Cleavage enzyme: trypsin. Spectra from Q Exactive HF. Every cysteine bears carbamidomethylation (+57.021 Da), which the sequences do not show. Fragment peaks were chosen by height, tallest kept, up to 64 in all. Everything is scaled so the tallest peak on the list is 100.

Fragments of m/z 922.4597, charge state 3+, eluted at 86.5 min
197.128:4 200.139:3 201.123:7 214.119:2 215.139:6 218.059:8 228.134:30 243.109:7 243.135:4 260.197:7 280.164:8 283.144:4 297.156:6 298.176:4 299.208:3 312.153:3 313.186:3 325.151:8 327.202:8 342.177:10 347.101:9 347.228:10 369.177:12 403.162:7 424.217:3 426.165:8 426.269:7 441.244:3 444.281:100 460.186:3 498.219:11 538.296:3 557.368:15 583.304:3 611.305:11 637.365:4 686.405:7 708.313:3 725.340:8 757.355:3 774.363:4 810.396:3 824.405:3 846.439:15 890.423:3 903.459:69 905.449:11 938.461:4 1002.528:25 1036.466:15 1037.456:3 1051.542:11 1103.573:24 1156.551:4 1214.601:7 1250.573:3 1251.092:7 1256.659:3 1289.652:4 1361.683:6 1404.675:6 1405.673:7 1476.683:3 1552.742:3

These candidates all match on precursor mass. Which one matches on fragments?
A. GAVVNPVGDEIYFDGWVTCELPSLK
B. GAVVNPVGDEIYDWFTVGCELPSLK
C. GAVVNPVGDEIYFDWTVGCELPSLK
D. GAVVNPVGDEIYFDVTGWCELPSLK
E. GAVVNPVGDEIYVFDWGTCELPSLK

Answer: C

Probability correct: 90%
Annotation: 197.128: internal PV, 200.139: a(3), 201.123: internal TV, 214.119: internal VN, 215.139: internal EI-28, 218.059: internal GC, 228.134: b(3), 243.135: internal EI, 260.197: y(2), 280.164: internal LPS-18, 298.176: internal LPS, 299.208: a(4), 313.186: internal VVN, 327.202: b(4), 347.101: internal GCE, 347.228: y(3), 369.177: internal PVGD, 403.162: internal DWT, 424.217: b(5)-17, 426.165: internal YFD, 426.269: y(4)-18, 441.244: b(5), 444.281: y(4), 460.186: internal GCEL, 498.219: internal PVGDE, 538.296: b(6), 557.368: y(5), 611.305: internal PVGDEI, 637.365: b(7), 686.405: y(6), 846.439: y(7), 903.459: y(8), 905.449: y(15)-18^2+, 938.461: b(10), 1002.528: y(9), 1051.542: b(11), 1103.573: y(10), 1214.601: b(12), 1289.652: y(11), 1361.683: b(13), 1404.675: y(12), 1405.673: y(12) iso1, 1476.683: b(14)